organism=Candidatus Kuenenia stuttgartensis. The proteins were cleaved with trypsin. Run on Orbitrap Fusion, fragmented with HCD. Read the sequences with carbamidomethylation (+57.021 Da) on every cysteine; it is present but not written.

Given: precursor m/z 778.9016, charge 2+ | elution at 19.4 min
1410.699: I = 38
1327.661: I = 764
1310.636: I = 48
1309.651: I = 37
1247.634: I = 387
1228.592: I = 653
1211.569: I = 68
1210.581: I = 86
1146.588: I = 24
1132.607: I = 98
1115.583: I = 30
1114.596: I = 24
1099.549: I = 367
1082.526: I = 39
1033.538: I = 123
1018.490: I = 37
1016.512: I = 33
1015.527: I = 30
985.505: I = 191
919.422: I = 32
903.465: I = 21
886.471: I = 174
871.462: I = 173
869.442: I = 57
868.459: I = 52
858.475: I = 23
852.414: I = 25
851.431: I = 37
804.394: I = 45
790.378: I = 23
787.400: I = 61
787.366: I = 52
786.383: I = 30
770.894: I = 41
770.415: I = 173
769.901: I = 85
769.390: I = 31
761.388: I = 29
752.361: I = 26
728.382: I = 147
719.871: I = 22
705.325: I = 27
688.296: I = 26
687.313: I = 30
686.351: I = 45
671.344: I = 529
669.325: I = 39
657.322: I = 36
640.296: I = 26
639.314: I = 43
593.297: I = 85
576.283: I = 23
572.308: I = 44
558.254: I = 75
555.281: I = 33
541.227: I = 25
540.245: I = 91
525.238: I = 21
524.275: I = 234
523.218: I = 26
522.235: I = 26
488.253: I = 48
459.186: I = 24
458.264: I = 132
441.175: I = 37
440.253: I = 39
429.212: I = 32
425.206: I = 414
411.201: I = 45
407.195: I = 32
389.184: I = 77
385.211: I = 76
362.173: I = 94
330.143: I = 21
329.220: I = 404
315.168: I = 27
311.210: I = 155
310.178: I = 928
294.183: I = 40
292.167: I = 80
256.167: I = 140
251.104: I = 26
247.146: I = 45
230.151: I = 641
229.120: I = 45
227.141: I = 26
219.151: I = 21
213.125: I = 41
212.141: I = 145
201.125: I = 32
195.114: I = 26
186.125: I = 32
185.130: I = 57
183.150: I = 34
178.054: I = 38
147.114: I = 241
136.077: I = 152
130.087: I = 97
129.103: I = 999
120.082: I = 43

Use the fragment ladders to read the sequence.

Converting the precursor at m/z 778.9016 (2+) to neutral mass gives 1555.789 Da.

Reading the y ions from the C-terminus, with water plus a proton (19.018) as the start:
y1 147.114: +128.096 = K
y2 310.178: +163.064 = Y
y3 425.206: +115.028 = D
y4 524.275: +99.069 = V
y5 671.344: +147.069 = F
y6 770.415: +99.071 = V
y7 871.462: +101.047 = T
y8 985.505: +114.043 = N
y9 1099.549: +114.044 = N
y10 1228.592: +129.043 = E
y11 1327.661: +99.069 = V
Step from the last y ion to MH+: 229.13 = a gap consistent with K + T

Reading the b ions from the N-terminus, with a proton (1.007) as the start:
b2 230.151: +229.144 = a gap consistent with K + T
b3 329.220: +99.069 = V
b4 458.264: +129.044 = E
b5 572.308: +114.044 = N
b6 686.351: +114.043 = N
b7 787.400: +101.049 = T
b8 886.471: +99.071 = V
b9 1033.538: +147.067 = F
b10 1132.607: +99.069 = V
b11 1247.634: +115.027 = D
b12 1410.699: +163.065 = Y
Last b ion to MH+ minus water: 128.09 = K

Partial sequence: [229.144 Da]VENNTVFVDYK.

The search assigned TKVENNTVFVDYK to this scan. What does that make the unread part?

The gap of 229.144 is TK, calculated 229.143.
The peptide's calculated mass is 1555.788 Da.

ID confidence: confident, 99%
Explained peaks:
  120.082 imm F
  129.103 y1-H2O+
  130.087 y1-NH3+
  136.077 imm Y
  147.114 y1+
  201.125 internal-TV
  212.141 b2-H2O+
  213.125 b2-NH3+
  219.151 internal-VF-CO
  229.120 internal-VE
  230.151 b2+
  247.146 internal-VF
  292.167 y2-H2O+
  310.178 y2+
  311.210 b3-H2O+
  315.168 internal-NTV
  329.220 b3+
  330.143 internal-NNT
  362.173 internal-FVD
  407.195 y3-H2O+
  425.206 y3+
  429.212 internal-NNTV
  440.253 b4-H2O+
  458.264 b4+
  459.186 internal-ENNT
  524.275 y4+
  525.238 internal-FVDY
  555.281 b5-NH3+
  572.308 b5+
  669.325 b6-NH3+
  671.344 y5+
  686.351 b6+
  719.871 y12-NH3++
  728.382 y12++
  769.390 b7-H2O+
  769.901 precursor-H2O++
  770.415 y6+
  787.400 b7+
  858.475 a8+
  868.459 b8-H2O+
  869.442 b8-NH3+
  871.462 y7+
  886.471 b8+
  985.505 y8+
  1015.527 b9-H2O+
  1016.512 b9-NH3+
  1033.538 b9+
  1082.526 y9-NH3+
  1099.549 y9+
  1114.596 b10-H2O+
  1115.583 b10-NH3+
  1132.607 b10+
  1210.581 y10-H2O+
  1211.569 y10-NH3+
  1228.592 y10+
  1247.634 b11+
  1309.651 y11-H2O+
  1310.636 y11-NH3+
  1327.661 y11+
  1410.699 b12+